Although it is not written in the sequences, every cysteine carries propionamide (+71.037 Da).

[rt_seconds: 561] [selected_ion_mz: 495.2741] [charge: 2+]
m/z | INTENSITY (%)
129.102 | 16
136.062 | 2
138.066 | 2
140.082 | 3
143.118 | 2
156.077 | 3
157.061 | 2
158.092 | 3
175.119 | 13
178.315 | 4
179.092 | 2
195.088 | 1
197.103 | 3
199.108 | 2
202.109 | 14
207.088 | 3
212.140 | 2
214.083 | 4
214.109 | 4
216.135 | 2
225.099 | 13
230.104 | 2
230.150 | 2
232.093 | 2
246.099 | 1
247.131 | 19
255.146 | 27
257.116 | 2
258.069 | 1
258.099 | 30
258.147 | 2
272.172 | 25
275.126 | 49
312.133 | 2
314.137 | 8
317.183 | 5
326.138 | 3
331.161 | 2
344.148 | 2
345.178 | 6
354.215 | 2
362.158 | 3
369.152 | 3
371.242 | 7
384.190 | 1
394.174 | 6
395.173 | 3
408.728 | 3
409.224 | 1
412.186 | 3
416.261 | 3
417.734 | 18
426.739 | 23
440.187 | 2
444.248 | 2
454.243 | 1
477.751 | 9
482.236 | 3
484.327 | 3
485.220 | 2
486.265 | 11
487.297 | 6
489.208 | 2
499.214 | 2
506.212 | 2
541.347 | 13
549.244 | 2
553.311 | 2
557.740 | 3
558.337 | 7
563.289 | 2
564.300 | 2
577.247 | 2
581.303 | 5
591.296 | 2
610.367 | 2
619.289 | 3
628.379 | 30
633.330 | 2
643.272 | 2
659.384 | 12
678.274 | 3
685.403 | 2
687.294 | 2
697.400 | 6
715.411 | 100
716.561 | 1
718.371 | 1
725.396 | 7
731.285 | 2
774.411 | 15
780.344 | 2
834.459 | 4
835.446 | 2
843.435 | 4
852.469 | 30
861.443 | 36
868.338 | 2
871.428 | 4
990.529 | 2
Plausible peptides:
1. KSDIDKQR - 95%
Error: +3.5 ppm; Backbone bonds with an ion: 5 of 7; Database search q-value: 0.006
Interpreted peaks: y1-NH3 = 158.092; y1 = 175.119; b2-NH3 = 199.108; b2 = 216.135; b3-NH3 = 314.137; b3 = 331.161; b4 = 444.248; parent-H2O++ = 486.265; y5 = 659.384; y6 = 774.411; y7-H2O = 843.435; y7 = 861.443

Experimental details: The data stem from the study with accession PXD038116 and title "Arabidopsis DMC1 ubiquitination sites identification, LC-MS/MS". Sample details: organism: Arabidopsis thaliana; material: recombinant DMC1 protein purified from Escherichia coli; treatment: in vitro ubiquitination assay. Digestion of the proteins employed trypsin. Spectrometer: Orbitrap Fusion Lumos.